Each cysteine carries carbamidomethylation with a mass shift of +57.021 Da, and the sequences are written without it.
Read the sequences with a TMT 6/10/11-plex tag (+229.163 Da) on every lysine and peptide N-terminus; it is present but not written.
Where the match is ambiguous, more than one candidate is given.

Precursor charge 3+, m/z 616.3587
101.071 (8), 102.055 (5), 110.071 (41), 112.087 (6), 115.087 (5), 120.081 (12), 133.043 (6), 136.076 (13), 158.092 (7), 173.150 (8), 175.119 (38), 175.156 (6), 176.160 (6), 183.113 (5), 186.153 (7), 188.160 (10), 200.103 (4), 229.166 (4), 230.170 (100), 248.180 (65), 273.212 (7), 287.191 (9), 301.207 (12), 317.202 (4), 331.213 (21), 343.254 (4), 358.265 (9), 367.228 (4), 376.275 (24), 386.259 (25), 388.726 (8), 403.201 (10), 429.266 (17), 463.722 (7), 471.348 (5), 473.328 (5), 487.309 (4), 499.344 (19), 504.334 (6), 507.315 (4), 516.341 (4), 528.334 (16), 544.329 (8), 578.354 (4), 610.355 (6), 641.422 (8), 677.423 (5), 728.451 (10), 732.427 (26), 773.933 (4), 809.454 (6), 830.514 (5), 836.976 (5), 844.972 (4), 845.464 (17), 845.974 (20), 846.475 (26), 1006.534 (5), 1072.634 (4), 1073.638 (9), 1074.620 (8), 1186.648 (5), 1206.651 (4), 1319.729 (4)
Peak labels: 175.119 = y1+ +R; 331.213 = y3++ +KE; 388.726 = y4++ +D; 1006.534 = y6+ +TE; 1206.651 = y8+ +SL; 1319.729 = y9+ +L; 773.933 = y11++ +QV; 301.207 = b1+ +A; 429.266 = b2+ +Q; 528.334 = b3+ +V; 641.422 = b4+ +L; 728.451 = b5+ +S; 1186.648 = b9+; 836.976 = b11++ +KE; 158.092 = y1-NH3+; 273.212 = a1+; 610.355 = precursor-H2O+++; 101.071 = Q immonium; 102.055 = E immonium; 112.087 = R-NH3 immonium; 230.170 = intact tag
Putative IDs:
* AQVLSLTEDKER (99%)
Modified residues: only the fixed ones
Formula: C74[13C]8H141N19[15N]2O26
Precursor mass error: -1.2 ppm
Backbone bonds with an ion: 9 of 11
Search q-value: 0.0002
Taxon: Oreochromis niloticus

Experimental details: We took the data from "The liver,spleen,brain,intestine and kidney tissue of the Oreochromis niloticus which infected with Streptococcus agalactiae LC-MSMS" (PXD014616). Sampled organism(s): Oreochromis niloticus niloticus. Conditions of this sample: fraction: 10. Protease used: trypsin. How were the spectra acquired? On Q Exactive, using HCD.